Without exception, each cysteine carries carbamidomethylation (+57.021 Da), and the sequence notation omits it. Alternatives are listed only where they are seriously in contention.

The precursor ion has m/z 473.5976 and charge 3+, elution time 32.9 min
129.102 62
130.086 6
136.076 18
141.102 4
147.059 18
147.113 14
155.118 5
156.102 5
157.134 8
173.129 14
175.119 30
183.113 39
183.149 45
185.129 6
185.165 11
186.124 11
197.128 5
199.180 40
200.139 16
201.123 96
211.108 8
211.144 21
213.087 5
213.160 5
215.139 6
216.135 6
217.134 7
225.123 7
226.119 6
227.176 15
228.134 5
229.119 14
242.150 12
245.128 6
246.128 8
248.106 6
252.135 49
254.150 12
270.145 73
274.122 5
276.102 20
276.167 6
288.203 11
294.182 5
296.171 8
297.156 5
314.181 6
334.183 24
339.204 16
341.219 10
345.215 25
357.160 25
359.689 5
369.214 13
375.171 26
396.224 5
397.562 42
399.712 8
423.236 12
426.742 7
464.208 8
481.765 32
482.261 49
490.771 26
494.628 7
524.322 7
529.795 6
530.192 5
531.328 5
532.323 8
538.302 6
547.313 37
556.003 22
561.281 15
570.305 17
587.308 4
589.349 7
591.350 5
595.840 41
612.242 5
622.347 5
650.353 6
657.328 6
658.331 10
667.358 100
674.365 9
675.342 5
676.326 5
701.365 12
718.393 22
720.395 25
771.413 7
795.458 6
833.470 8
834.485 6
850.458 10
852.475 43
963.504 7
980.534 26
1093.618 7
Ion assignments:
* 175.119 = y1 +R
* 276.167 = y2 +T
* 423.236 = y3 +F
* 570.305 = y4 +F
* 667.358 = y5 +P
* 334.183 = y5++
* 795.458 = y6 +K
* 852.475 = y7 +G
* 426.742 = y7++
* 980.534 = y8 +Q
* 490.771 = y8++
* 1093.618 = y9 +L
* 547.313 = y9++
* 595.840 = y10++ +P
* 397.562 = y10+++
* 229.119 = b2 +EV
* 963.504 = y8-NH3
* 481.765 = y8-H2O++
* 482.261 = y8-NH3++
* 538.302 = y9-H2O++
* 211.108 = b2-H2O
* 201.123 = a2
* 314.181 = internal-QGK
* 339.204 = internal-PLQ
* 396.224 = internal-PLQG
* 524.322 = internal-PLQGK
Top hit: EVPLQGKPFFTR (prob. 99%)
Modifications: none
Molecular formula: C67H103N17O17
Calculated monoisotopic mass: 1417.7718 Da
Precursor mass error: -0.6 ppm
Intensity explained: 41%

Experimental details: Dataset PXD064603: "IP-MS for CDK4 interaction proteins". Sample origin: Homo sapiens. Flag immunoprecipitation-mass spectrometry was used to find proteins that interact with CDK4, seeking deubiquitinases that control CDK4 stability. HEK-293T cells were transfected with Flag-tagged CDK4 or an empty Flag vector and the anti-Flag pull-downs were compared. Experimental condition: strain: HEK-293T; material: cells; genotype: Flag-CDK4 overexpression; treatment: anti-Flag immunoprecipitation; time: 48 h after transfection; extract: Flag M2-agarose pull-down, SDS-PAGE. Cleavage enzyme: trypsin. The measurements used Orbitrap Fusion Lumos as the mass spectrometer and HCD for fragmentation.